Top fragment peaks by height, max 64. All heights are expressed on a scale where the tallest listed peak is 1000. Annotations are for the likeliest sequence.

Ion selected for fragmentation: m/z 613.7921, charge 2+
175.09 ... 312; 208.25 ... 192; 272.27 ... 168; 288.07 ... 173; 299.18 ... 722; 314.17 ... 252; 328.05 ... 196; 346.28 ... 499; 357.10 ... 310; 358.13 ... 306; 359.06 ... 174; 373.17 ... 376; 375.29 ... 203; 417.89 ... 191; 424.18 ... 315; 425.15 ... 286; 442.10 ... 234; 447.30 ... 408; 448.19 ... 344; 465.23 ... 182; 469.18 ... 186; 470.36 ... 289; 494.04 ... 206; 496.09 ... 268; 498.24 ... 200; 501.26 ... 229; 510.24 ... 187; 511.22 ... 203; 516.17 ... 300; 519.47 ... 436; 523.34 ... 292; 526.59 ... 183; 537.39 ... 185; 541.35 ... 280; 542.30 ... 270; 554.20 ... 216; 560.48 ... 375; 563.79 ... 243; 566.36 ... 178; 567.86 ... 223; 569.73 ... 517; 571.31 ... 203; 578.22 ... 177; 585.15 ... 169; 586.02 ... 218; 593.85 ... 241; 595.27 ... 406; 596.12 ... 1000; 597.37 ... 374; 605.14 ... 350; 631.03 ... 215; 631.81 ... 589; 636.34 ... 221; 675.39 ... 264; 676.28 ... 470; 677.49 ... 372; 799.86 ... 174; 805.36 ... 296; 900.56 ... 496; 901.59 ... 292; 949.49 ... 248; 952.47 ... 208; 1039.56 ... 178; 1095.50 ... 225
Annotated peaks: 424.18 y3; 523.34 y4; 636.34 y5; 900.56 y7; 299.18 a2; 605.14 precursor-H2O^2; 901.59 y7 iso1
Potential peptides:
1. YYTYLVM(+31.99)NK, tentative, 40%
2. another sequence or form, tentative, 60%
Precursor neutral mass: 1225.570 Da

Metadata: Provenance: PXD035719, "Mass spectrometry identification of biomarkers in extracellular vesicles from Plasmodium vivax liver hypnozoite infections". Plasma EVs isolated by size-exclusion chromatography, digested with PreOmics kit, analysed on EASY-nLC 1200 with Orbitrap Fusion Lumos, DDA, 90 min gradient. enzyme=trypsin. Data were collected with HCD fragmentation on Orbitrap Fusion Lumos. The fragment scans are low resolution (about ±0.5 m/z).